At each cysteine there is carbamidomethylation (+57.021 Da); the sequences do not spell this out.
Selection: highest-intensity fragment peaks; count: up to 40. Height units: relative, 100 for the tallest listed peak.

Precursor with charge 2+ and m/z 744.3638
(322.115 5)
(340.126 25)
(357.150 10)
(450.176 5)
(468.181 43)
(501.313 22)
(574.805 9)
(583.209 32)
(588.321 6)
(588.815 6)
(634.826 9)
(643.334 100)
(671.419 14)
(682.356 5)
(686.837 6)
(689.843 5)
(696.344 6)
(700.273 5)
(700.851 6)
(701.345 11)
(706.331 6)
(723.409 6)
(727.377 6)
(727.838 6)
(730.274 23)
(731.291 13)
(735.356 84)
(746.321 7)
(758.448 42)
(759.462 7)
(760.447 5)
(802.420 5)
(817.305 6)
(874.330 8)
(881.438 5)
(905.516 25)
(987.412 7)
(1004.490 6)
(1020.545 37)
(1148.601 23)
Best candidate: SDHQDFSGIGAVVR (confidence 99%)
Modifications: none
Formula: C63H98N20O22
Precursor error: -2.3 ppm
Bond coverage: 9 of 13
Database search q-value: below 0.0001
Measured neutral mass: 1486.713 Da
Peak assignments: [(322.115, "b3-18"), (340.126, "b3"), (450.176, "b4-18"), (468.181, "b4"), (501.313, "y5"), (574.805, "y11(2+)"), (583.209, "b5"), (634.826, "y12-17(2+)"), (643.334, "y12(2+)"), (671.419, "y7"), (700.851, "y13(2+)"), (730.274, "b6"), (735.356, "precursor-18(2+)"), (758.448, "y8"), (817.305, "b7"), (874.330, "b8"), (905.516, "y9"), (987.412, "b9"), (1020.545, "y10"), (1148.601, "y11")]

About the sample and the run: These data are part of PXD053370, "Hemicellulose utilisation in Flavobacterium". Sample origin: Flavobacterium sp. F52. Sample conditions: strain: DSM2064 (UW101); material: whole cells; medium: minimal A medium with glucose. Enzymatic digestion was performed using trypsin. The measurements were made on Orbitrap Fusion.